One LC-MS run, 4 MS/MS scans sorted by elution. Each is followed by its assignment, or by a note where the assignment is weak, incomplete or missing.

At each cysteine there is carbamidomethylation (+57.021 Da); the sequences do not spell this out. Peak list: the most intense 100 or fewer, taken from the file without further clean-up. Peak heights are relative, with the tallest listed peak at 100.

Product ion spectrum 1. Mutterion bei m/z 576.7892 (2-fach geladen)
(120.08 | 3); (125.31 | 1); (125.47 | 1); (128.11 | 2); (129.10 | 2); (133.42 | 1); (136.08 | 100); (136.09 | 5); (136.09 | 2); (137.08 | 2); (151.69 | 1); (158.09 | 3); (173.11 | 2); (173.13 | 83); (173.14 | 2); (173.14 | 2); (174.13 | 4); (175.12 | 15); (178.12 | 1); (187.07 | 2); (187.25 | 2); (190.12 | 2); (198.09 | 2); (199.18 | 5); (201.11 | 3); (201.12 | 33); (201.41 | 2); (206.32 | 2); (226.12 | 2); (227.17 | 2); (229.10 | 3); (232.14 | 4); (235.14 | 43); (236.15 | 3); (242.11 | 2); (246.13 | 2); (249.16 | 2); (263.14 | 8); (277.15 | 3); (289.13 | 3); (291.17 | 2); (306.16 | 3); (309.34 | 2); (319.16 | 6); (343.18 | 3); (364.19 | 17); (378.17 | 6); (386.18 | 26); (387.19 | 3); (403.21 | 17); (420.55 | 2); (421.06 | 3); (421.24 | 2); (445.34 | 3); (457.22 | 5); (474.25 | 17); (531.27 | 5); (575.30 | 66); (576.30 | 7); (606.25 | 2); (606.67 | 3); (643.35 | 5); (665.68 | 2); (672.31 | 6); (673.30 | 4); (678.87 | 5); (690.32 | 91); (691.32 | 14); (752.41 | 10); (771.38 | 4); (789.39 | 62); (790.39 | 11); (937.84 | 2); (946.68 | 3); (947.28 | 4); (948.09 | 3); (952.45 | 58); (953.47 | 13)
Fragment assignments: y1 +R (175.12); y2 +M (306.16); y3 +P (403.21); y4 +A (474.25); y6 +DT (690.32); y7 +V (789.39); y8 +Y (952.45); b2 +SL (201.12); b3 +Y (364.19); y1-NH3 (158.09); y2-NH3 (289.13); y3-NH3 (386.18); y4-NH3 (457.22); y6-H2O (672.31); y7-H2O (771.38); a2 (173.13); int. PM-CO (201.11); int. PM (229.10); int. YV-CO (235.14); int. LY-CO (249.16); int. YV (263.14); int. LY (277.15); int. YVD (378.17); int. VDTA (387.19); immonium Y (136.08); immonium Y isotope (137.08); a2 isotope (174.13); int. YV-CO isotope (236.15); y6 isotope (691.32); y7 isotope (790.39)
Proposed peptide: SLYVDTAPMR (0.99)

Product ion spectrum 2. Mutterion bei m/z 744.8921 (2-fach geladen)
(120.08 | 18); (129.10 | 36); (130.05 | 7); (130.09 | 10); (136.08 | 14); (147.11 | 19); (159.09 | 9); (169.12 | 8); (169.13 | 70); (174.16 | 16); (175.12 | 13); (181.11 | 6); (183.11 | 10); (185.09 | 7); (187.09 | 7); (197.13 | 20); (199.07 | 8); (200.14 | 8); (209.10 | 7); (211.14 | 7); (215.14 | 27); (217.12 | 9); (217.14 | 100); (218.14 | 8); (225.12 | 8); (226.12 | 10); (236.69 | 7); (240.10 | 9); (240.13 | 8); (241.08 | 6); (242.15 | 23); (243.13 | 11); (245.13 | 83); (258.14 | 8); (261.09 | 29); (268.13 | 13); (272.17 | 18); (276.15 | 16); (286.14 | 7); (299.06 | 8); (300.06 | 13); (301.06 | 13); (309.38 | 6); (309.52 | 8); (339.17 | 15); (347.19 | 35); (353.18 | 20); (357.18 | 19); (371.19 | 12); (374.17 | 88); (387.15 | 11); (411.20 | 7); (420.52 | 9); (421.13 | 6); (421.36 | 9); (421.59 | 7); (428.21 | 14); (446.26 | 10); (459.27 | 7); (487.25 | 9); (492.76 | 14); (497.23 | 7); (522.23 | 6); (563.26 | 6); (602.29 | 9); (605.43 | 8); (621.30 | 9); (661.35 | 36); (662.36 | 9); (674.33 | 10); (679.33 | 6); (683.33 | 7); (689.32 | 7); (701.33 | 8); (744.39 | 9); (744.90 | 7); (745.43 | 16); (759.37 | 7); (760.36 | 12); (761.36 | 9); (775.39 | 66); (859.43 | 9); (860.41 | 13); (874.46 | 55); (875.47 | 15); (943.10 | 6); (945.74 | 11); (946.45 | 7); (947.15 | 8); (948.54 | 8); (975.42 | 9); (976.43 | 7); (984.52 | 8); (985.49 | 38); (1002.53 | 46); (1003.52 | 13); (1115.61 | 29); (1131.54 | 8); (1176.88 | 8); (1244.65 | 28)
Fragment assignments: y1 +K (147.11); y2 +E (276.15); y7 (874.46); y8 +Q (1002.53); y9 +I (1115.61); y10 +E (1244.65); b2 +LM (245.13); b3 +E (374.17); b4 +I (487.25); y1-H2O (129.10); y1-NH3 (130.09); y2-H2O (258.14); y8-H2O (984.52); y8-NH3 (985.49); y8-H2O++ (492.76); y11-H2O++ (679.33); b7-NH3++ (428.21); a2 (217.14); a4 (459.27); parent++ (744.90); int. EIQ-H2O (353.18); int. EIQ (371.19); a2 isotope (218.14); y7 isotope (875.47)
Proposed peptide: LMEIQEKARNEK (0.80); or something unlisted (0.20)

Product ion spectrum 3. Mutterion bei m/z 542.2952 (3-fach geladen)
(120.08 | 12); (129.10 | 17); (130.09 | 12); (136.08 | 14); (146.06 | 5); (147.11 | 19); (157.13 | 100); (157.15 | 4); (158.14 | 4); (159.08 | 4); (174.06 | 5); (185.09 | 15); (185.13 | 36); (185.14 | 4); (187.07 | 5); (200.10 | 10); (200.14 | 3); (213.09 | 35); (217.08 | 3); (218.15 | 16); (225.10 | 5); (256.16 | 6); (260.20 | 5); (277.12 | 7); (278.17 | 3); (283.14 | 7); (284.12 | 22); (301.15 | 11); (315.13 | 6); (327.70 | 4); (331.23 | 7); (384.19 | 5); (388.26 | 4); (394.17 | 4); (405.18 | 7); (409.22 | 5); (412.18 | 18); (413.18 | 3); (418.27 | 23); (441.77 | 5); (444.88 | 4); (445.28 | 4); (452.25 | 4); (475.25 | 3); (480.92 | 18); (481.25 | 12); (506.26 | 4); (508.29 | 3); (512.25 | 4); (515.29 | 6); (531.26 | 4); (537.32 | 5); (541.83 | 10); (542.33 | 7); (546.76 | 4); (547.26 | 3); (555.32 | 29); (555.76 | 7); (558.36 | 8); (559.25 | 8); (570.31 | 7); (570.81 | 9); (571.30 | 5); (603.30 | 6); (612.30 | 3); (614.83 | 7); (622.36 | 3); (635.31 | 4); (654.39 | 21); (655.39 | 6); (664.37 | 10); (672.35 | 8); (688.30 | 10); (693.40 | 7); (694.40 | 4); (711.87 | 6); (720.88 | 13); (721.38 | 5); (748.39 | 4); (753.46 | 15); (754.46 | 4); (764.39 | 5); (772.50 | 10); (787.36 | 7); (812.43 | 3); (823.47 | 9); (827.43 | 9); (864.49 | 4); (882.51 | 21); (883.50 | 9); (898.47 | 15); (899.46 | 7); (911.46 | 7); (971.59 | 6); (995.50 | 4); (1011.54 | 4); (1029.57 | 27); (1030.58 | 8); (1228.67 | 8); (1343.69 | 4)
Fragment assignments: y1 +K (147.11); y2 +A (218.15); y3 +L (331.23); y4 +S (418.27); y5 +H (555.32); y5++ (278.17); y6 +V (654.39); y6++ (327.70); y7 +V (753.46); y8 +E (882.51); y9 +F (1029.57); y9++ (515.29); y11 +AQ (1228.67); y11++ (614.83); y12 +D (1343.69); y12++ (672.35); y13++ +P (720.88); y13+++ (480.92); b2 +AL (185.13); y1-H2O (129.10); y1-NH3 (130.09); y2-H2O (200.14); y5-H2O (537.32); y8-H2O (864.49); y10-H2O++ (570.31); y10-NH3++ (570.81); y13-H2O++ (711.87); a2 (157.13); int. DA-CO (159.08); int. PD-CO (185.09); int. DA (187.07); int. AQ (200.10); int. PD (213.09); int. HS (225.10); int. FE (277.12); int. PDA (284.12); int. DAQ (315.13); int. QFE (405.18); int. HSLA (409.22); int. PDAQ (412.18); int. PDAQF (559.25); int. PDAQFE (688.30); immonium F (120.08); a2 isotope (158.14); int. PDAQ isotope (413.18); y13+++ isotope (481.25); y10-NH3++ isotope (571.30); y6 isotope (655.39); y13++ isotope (721.38); y7 isotope (754.46); y8 isotope (883.50); y9 isotope (1030.58)
Proposed peptide: ALPDAQFEVVHSLAK (0.99)
Likely co-fragmented peptide: IAQTLLNLAK, 2+, precursor 542.84. Ions: y4 (445.28); y5 (558.36); y7 (772.50); y9 (971.59)

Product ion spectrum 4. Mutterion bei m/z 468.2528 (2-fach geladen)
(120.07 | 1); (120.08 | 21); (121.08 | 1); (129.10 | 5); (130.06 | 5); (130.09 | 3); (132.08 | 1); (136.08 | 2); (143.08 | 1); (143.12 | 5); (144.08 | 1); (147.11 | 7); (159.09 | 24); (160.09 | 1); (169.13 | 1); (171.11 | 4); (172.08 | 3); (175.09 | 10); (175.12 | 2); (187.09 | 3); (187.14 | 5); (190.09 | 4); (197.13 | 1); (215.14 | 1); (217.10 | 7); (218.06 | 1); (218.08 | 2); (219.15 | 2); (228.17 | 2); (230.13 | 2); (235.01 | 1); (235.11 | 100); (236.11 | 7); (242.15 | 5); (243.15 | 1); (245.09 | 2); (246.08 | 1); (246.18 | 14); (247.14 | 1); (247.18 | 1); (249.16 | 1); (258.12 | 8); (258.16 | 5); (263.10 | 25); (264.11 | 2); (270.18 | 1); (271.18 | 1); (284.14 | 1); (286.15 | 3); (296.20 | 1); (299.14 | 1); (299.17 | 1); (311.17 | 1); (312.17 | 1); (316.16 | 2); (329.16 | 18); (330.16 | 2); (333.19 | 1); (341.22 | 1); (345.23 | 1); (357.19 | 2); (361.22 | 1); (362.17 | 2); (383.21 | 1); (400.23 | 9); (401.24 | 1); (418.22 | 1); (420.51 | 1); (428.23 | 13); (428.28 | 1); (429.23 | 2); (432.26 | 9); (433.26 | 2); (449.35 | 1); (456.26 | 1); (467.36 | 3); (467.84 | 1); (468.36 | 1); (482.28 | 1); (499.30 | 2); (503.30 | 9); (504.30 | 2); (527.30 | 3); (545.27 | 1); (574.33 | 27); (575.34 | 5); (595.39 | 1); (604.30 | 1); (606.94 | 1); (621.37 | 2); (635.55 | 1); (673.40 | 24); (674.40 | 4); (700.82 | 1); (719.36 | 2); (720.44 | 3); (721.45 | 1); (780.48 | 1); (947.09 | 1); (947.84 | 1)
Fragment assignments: y1 +K (147.11); y2 +V (246.18); y3 +W (432.26); y4 +A (503.30); y5 +A (574.33); y6 +V (673.40); b2 +DF (263.10); b3 +V (362.17); y1-H2O (129.10); y1-NH3 (130.09); y2-H2O (228.17); b2-H2O (245.09); a2 (235.11); int. AA (143.08); int. VA-CO (143.12); int. VA (171.11); int. FV-CO (219.15); int. AW-CO (230.13); int. VAA (242.15); int. FV (247.14); int. AW (258.12); int. WV-CO (258.16); int. WV (286.15); int. AAW (329.16); int. AWV (357.19); int. VAAW (428.23); immonium F (120.08); immonium W (159.09); immonium F isotope (121.08); immonium W isotope (160.09); a2 isotope (236.11); int. VAA isotope (243.15); y2 isotope (247.18); b2 isotope (264.11); int. AAW isotope (330.16); int. VAAW isotope (429.23); y3 isotope (433.26); y4 isotope (504.30); y5 isotope (575.34); y6 isotope (674.40)
Proposed peptide: DFVAAWVK (0.99)

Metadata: The protein sample was treated with trypsin for digestion. MS2 spectra: HCD, acquired on Q Exactive.